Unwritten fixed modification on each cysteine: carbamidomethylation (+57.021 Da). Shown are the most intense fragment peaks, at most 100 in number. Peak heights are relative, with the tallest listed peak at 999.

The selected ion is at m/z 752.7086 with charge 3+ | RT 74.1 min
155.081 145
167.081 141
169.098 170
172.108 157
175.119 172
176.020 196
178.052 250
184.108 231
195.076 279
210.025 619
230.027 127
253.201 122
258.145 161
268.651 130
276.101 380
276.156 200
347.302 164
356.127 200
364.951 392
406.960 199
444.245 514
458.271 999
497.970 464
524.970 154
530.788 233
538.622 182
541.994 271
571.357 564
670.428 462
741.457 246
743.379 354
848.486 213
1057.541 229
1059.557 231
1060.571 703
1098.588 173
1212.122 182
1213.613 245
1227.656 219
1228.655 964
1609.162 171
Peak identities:
175.12 y1
458.27 y4
571.36 y5
670.43 y6
741.46 y7
1098.59 y11
1213.61 y12
172.11 a2
Best hit: QALEQSEEKDGEGNAVLPVSR
Assignment confidence: 90%
Calculated mass: 2255.1030 Da | Precursor mass error: +0.4 ppm | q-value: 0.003 | From protein: Uncharacterized protein (ECC02_002801, A0A7J6YC81) | Residues: 303-323

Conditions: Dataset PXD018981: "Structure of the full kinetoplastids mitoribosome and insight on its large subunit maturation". The study's record names Leishmania tarentolae and Trypanosoma cruzi cruzi. The digestion used trypsin. Acquired on Q Exactive.